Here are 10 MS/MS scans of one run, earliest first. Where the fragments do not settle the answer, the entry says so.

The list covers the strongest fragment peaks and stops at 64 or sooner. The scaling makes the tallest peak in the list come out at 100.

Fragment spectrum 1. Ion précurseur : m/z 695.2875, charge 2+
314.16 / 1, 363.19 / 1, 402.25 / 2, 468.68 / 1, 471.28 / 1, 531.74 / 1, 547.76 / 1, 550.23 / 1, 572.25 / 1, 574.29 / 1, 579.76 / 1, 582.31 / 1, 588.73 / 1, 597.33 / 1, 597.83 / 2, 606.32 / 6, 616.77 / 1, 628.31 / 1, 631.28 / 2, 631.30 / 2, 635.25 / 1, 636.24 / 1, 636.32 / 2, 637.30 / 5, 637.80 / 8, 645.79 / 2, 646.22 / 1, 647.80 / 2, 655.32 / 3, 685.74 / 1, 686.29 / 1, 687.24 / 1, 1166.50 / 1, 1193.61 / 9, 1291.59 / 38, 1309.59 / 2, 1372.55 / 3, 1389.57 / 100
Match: S[+79.9663]HRSSVSS[+79.9663]VGAR, 45%; else S[+79.9663]HRSSVS[+79.9663]SVGAR, 15%; else SHRS[+79.9663]SVSS[+79.9663]VGAR, 5%; else SHRSS[+79.9663]VSS[+79.9663]VGAR, 5%
Precursor neutral mass: 1388.560 Da
Peak labels, assuming the first: y4 = 402.25, y5-H3PO4 = 471.28, b3-H3PO4 = 363.19, b6-H3PO4 = 636.32, p-H2O^2+ = 686.29, p = 1389.57

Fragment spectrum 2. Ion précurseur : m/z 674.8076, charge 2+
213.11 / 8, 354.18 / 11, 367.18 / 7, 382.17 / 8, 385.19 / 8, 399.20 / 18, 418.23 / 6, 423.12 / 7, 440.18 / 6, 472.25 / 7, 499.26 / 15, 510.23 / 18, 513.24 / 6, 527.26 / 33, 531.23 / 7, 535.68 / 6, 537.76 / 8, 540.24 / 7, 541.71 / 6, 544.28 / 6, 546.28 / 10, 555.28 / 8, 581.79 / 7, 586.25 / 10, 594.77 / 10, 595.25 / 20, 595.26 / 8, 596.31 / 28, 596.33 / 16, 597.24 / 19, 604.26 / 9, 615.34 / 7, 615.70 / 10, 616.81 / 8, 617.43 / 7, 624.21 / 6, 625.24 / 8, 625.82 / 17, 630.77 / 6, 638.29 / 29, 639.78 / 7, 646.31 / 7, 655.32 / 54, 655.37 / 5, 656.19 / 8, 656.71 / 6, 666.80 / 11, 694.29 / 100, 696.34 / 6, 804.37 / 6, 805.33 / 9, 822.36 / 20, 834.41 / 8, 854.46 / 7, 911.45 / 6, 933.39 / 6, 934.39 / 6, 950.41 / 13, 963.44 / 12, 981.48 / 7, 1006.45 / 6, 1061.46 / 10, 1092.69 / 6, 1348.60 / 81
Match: AAQQQQPSAS[+79.9663]PR, 80%; else AAQQQQPS[+79.9663]ASPR, 10%
Source protein: Protein polybromo-1 (PBRM1, Q86U86) | Precursor neutral mass: 1347.601 Da
Peak labels, assuming the first: y5 = 597.24, y6 = 694.29, y7 = 822.36, y8 = 950.41, b4 = 399.20, b5 = 527.26, b6 = 655.32, y5-H3PO4 = 499.26, y6-H3PO4 = 596.31, y8-NH3 = 933.39, y9-NH3^2+ = 531.23, y10-NH3^2+ = 595.25, y11-NH3^2+ = 630.77, b4-NH3 = 382.17, b5-NH3 = 510.23, b6-NH3 = 638.29, p-H3PO4^2+ = 625.82, p = 1348.60, int. QQP = 354.18, y8-NH3 isotope = 934.39

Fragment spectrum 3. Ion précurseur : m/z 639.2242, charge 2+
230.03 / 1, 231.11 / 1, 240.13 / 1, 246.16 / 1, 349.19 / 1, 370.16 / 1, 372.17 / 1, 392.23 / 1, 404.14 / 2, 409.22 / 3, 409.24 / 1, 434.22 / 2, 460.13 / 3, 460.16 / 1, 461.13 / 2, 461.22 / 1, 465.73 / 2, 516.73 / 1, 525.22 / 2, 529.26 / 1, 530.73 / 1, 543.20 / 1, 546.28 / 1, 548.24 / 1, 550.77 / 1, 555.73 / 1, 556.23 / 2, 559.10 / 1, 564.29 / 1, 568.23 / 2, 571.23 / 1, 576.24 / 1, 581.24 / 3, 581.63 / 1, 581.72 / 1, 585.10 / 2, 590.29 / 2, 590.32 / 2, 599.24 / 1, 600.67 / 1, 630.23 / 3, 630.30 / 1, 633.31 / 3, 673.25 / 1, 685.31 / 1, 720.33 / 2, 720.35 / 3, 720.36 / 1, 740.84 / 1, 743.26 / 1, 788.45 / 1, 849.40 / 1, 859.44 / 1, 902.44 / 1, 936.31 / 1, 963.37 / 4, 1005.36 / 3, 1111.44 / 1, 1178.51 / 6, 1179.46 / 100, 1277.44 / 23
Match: S[+79.9663]FY[+79.9663]SSHYAR, 90%
Monoisotopic mass: 1276.4315 Da | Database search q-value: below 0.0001 | Source protein: Periphilin-1 (PPHLN1, Q8NEY8) | Precursor neutral mass: 1276.434 Da
Peak labels: y2 = 246.16, y3 = 409.22, y4 = 546.28, y5 = 633.31, y6 = 720.35, y7 = 963.37, y8^2+ = 555.73, y4-NH3 = 529.26, b3-H3PO4 = 460.13, b8-H3PO4 = 1005.36, p = 1277.44

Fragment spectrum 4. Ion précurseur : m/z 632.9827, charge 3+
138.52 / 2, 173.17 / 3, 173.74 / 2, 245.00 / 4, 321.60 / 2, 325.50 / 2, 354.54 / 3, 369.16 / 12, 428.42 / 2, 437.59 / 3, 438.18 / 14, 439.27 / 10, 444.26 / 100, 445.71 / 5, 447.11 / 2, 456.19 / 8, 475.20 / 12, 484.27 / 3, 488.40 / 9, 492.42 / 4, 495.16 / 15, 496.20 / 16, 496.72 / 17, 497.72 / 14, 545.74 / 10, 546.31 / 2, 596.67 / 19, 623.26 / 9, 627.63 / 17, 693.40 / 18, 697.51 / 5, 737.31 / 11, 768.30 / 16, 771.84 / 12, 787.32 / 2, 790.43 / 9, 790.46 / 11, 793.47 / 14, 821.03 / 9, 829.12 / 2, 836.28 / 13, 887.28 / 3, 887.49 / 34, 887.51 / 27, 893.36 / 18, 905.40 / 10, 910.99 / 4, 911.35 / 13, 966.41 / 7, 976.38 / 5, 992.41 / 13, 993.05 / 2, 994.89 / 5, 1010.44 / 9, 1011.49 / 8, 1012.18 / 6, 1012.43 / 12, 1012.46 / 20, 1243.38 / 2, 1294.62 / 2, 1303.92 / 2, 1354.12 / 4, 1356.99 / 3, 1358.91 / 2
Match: NKPGPY[+79.9663]SSVPPPSAPPPK, 90%
Monoisotopic mass: 1895.9183 Da | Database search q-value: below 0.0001 | Source protein: Nucleolar and coiled-body phosphoprotein 1 (NOLC1, Q14978) | Precursor neutral mass: 1895.926 Da
Peak labels: y7 = 693.40, y8 = 790.43, y9 = 887.49, y9^2+ = 444.26, b6 = 737.31, b6^2+ = 369.16, b8 = 911.35, b8^2+ = 456.19, b9 = 1010.44, b8-H2O = 893.36, b9-H2O = 992.41, b9-H2O^2+ = 496.72, b10-NH3^2+ = 545.74, int. PGPY[+79.9663] = 495.16

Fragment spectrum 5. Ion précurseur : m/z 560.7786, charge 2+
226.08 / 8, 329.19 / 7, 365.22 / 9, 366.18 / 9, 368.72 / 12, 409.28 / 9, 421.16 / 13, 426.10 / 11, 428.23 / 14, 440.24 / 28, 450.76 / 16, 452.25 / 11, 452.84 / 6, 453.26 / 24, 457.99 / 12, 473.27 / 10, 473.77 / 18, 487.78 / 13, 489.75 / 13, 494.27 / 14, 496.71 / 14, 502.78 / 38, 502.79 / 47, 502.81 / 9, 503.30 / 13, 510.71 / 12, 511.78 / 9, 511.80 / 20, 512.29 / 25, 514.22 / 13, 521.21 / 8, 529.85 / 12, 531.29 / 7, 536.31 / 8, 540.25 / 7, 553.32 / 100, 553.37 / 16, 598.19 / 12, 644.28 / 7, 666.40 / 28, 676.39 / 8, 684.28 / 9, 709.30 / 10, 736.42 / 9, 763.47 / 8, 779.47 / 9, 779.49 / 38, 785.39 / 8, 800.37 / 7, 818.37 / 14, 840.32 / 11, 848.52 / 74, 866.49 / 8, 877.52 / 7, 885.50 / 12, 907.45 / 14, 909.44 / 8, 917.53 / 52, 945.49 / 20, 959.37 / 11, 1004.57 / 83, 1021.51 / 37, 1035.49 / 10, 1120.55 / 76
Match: S[+79.9663]SSLIIHQR, 45%; else SSS[+79.9663]LIIHQR, 45%; else SS[+79.9663]SLIIHQR, 10%
Precursor neutral mass: 1119.543 Da
Peak labels, assuming the first: y3 = 440.24, y4 = 553.32, y6 = 779.49, y7-H2O = 848.52, b7-H2O = 800.37, p = 1120.55

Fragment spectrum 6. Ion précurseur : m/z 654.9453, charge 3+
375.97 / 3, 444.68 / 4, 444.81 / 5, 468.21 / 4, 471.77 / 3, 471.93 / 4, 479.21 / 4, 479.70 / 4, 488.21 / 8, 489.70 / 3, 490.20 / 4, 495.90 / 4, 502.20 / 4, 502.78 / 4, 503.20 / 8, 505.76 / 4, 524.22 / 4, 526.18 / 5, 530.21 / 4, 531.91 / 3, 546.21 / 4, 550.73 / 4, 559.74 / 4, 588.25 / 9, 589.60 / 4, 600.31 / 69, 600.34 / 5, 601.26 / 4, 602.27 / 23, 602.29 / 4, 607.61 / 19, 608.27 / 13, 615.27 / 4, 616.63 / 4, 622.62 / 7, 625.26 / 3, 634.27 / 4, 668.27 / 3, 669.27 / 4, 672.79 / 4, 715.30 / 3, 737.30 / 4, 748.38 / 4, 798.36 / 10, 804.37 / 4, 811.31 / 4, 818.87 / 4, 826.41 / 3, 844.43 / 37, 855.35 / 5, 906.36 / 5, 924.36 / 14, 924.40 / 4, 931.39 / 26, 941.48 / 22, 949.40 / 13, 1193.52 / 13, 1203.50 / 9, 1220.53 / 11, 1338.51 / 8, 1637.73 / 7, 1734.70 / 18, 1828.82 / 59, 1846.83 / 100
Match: EVGGGHGC[+57.0215]TS[+79.9663]PPFPQEAR, 90%
Monoisotopic mass: 1961.8091 Da | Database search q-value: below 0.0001 | Source protein: Protein lin-28 homolog B (LIN28B, Q6ZN17) | Precursor neutral mass: 1961.814 Da
Peak labels: y5 = 600.31, y7 = 844.43, y8 = 941.48, y16 = 1734.70, y9-H3PO4^2+ = 505.76, y16-H3PO4^2+ = 818.87, b10-H3PO4 = 924.36, b12-H3PO4^2+ = 559.74

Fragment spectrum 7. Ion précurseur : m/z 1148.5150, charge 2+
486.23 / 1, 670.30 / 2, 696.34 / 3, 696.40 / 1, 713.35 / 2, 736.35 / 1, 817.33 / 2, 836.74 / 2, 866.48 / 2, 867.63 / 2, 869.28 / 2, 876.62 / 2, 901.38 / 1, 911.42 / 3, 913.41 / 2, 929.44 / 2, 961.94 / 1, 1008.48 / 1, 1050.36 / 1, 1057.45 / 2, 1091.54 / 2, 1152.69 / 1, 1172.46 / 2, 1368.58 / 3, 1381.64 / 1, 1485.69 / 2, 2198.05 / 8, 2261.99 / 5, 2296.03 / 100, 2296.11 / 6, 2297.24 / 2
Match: QQTQQVQSPVDSATMS[+79.9663]PVER, 70%; else QQTQQVQSPVDS[+79.9663]ATMSPVER, 10%; else QQTQQVQSPVDSAT[+79.9663]MSPVER, 10%
Source protein: Ras GTPase-activating protein nGAP (RASAL2, Q9UJF2) | Precursor neutral mass: 2295.015 Da
Peak labels, assuming the first: y9 = 1057.45, y10 = 1172.46, y12 = 1368.58, b4 = 486.23, b6 = 713.35, y14-H3PO4 = 1485.69, b8-NH3 = 911.42, b9-NH3 = 1008.48, p = 2296.03

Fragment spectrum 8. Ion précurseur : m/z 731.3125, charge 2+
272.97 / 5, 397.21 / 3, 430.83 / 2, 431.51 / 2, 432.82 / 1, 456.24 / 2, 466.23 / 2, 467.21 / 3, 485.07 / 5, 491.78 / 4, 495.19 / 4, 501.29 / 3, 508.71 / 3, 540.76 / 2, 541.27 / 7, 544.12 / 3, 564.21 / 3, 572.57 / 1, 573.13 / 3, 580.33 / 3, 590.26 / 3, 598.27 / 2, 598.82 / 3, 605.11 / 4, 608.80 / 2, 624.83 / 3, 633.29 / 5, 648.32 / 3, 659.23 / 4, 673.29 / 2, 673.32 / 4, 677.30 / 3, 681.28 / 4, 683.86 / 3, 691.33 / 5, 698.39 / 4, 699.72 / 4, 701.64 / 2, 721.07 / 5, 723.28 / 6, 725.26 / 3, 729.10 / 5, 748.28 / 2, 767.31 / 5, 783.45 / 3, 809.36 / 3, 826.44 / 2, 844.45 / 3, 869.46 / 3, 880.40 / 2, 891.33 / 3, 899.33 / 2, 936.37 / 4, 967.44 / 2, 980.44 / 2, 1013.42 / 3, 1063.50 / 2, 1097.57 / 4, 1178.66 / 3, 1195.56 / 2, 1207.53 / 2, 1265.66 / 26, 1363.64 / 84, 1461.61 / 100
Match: S[+79.9663]VDISLGDS[+79.9663]PRR, 90%
Monoisotopic mass: 1460.6062 Da | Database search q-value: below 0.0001 | Source protein: Pleckstrin homology domain-containing family A member 7 (PLEKHA7, Q6IQ23) | Precursor neutral mass: 1460.610 Da
Peak labels: y6 = 767.31, y7 = 880.40, y8 = 967.44, y9^2+ = 540.76, y10 = 1195.56, y10^2+ = 598.27, b4 = 495.19, y8-H3PO4 = 869.46, y9-NH3 = 1063.50, y9-H3PO4^2+ = 491.78, y10-H3PO4 = 1097.57, y11-H3PO4^2+ = 598.82, b4-H3PO4 = 397.21, b5-H2O = 564.21, b6-H2O = 677.30, b9-H3PO4 = 936.37, p = 1461.61

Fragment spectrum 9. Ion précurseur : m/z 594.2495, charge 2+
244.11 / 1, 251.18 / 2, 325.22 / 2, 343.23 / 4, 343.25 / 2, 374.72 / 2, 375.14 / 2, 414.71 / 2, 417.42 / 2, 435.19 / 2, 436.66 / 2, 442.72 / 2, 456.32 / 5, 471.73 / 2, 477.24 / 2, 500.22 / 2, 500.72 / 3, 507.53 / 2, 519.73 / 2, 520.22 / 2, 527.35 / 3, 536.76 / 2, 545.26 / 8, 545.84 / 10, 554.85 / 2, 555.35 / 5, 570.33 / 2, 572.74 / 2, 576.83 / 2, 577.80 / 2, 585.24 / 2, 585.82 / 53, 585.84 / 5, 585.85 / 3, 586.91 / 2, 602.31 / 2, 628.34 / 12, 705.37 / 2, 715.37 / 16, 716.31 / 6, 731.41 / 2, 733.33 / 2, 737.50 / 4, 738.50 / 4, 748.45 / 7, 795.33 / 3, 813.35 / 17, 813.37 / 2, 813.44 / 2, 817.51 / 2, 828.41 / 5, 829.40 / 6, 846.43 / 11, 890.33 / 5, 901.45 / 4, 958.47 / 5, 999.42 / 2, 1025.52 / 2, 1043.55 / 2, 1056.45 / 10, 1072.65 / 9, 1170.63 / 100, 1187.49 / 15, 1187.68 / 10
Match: MGWSGS[+79.9663]GGLGAK, 75%; else MGWS[+79.9663]GSGGLGAK, 10%
Source protein: Calcium homeostasis endoplasmic reticulum protein (CHERP, Q8IWX8) | Precursor neutral mass: 1186.484 Da
Peak labels, assuming the first: y9 = 813.35, y10 = 999.42, y10^2+ = 500.22, y11 = 1056.45, b3 = 375.14, y8-H3PO4 = 628.34, y9-H3PO4 = 715.37, y9-H2O = 795.33, y10-H3PO4 = 901.45, y11-H3PO4 = 958.47, y11-H2O^2+ = 519.73, y11-NH3^2+ = 520.22, p-H3PO4^2+ = 545.26, p-H2O^2+ = 585.24, p = 1187.49

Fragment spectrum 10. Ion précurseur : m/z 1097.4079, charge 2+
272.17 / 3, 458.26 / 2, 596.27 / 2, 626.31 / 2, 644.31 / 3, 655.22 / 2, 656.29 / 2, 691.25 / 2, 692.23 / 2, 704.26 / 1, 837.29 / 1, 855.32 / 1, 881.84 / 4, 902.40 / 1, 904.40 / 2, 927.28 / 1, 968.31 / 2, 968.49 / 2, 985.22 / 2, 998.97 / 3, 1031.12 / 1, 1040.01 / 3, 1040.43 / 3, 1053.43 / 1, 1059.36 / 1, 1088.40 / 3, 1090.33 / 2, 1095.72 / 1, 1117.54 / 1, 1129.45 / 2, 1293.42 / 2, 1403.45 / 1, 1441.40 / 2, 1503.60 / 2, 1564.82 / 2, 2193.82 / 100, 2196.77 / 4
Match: ESSEEEY[+79.9663]DSGVEEEGWPR, 50%; else ESSEEEYDS[+79.9663]GVEEEGWPR, 40%
Source protein: ATP-dependent clpX-like chaperone, mitochondrial (CLPX, O76031) | Precursor neutral mass: 2192.801 Da
Peak labels, assuming the first: y2 = 272.17, y3 = 458.26, y5 = 644.31, y7 = 902.40, y12 = 1503.60, b6 = 691.25, y5-H2O = 626.31, b12-H2O = 1403.45, p-H2O^2+ = 1088.40

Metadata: Material from Homo sapiens was analysed. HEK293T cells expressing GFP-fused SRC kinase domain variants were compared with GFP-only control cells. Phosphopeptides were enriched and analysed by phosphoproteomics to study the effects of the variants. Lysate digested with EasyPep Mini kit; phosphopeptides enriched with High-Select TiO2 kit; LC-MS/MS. Sample conditions: strain: HEK293T; material: cell lysate; extract: TiO2 phosphopeptide enrichment. Peptides were produced with trypsin as the protease.